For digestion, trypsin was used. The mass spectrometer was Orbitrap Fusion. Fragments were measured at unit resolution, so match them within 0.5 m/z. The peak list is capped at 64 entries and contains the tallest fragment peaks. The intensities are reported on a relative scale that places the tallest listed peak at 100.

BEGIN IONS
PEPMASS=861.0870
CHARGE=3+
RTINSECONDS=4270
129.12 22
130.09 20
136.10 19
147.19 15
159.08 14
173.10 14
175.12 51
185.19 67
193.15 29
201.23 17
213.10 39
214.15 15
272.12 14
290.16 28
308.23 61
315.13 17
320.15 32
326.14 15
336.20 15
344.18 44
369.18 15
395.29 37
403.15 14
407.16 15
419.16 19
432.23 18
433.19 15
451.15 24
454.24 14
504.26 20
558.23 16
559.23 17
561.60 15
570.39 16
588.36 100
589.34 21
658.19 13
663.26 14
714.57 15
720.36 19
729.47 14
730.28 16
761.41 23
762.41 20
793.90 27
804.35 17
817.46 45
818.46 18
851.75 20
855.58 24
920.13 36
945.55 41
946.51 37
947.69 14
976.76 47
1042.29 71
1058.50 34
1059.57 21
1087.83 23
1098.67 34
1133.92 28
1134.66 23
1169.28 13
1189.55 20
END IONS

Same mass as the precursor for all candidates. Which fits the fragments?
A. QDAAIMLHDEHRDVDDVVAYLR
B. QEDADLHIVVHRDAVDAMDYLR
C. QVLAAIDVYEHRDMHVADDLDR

Choice A, QDAAIMLHDEHRDVDDVVAYLR. Count of matched b and y ions: 13 for A, 4 for B and 3 for C.

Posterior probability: 0.99
Fragment annotation: 136.10 [imm(Y)] | 175.12 [y1+] | 315.13 [b3+] | 369.18 [b4-NH3+] | 451.15 [y3+] | 504.26 [y4-H2O+] | 720.36 [y6+] | 729.47 [y12++] | 793.90 [y13++] | 851.75 [y14++] | 920.13 [y15++] | 976.76 [y16++] | 1042.29 [y17++] | 1098.67 [y18++] | 1133.92 [y19++]